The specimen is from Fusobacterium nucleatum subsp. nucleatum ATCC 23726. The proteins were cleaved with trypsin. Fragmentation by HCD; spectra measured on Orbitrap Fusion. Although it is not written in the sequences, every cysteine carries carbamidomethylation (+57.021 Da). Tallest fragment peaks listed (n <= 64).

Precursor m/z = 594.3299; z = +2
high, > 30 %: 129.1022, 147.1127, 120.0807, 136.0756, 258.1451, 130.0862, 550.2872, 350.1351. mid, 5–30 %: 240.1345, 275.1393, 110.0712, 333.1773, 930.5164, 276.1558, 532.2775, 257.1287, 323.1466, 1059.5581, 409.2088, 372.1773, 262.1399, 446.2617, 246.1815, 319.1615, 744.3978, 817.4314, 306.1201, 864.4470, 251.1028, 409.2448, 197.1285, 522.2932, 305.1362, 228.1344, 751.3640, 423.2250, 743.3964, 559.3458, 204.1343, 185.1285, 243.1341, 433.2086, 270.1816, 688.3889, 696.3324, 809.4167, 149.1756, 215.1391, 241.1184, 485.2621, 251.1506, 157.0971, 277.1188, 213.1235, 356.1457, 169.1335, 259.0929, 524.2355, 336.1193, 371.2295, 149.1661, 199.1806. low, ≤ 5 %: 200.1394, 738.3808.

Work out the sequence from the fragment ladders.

The precursor ion (m/z 594.3299, charge 2+) has a neutral mass of 1186.645 Da.

The y-ion series, read from the C-terminus, with a start of 19.018 (water plus a proton):
y1 147.1127: +128.0949 = K
y2 276.1558: +129.0431 = E
y3 333.1773: +57.0215 = G
y4 446.2617: +113.0844 = L/I
y5 559.3458: +113.0841 = L/I
y6 688.3889: +129.0431 = E
y7 817.4314: +129.0425 = E
y8 930.5164: +113.0850 = L/I
y9 1059.5581: +129.0417 = E
MH+ exceeds the last y ion by 128.09, corresponding to K

The b series goes from the N-terminus, and its starting value is a proton (1.007):
b2 258.1451: +257.1378 = a gap consistent with E + K, or R + T
b3 371.2295: +113.0844 = L/I

Matched to KEIEELLGEK, 1186.645 Da calc. Caveat: nothing in these steps tells L from I.

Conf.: 99%
Peak assignments:
  147.1127 y(1)
  276.1558 y(2)
  333.1773 y(3)
  446.2617 y(4)
  559.3458 y(5)
  688.3889 y(6)
  817.4314 y(7)
  930.5164 y(8)
  1059.5581 y(9)
  258.1451 b(2)
  371.2295 b(3)
  129.1022 y(1)-H2O
  130.0862 y(1)-NH3
  240.1345 b(2)-H2O
  241.1184 b(2)-NH3
  372.1773 internal EIE
  485.2621 internal IEEL
Probably co-isolated: ANHLNLDFDK (2+), giving y(2) 262.1399, b(3) 323.1466, y(3) 409.2088, y(4) 524.2355, y(6) 751.3640, y(7) 864.4470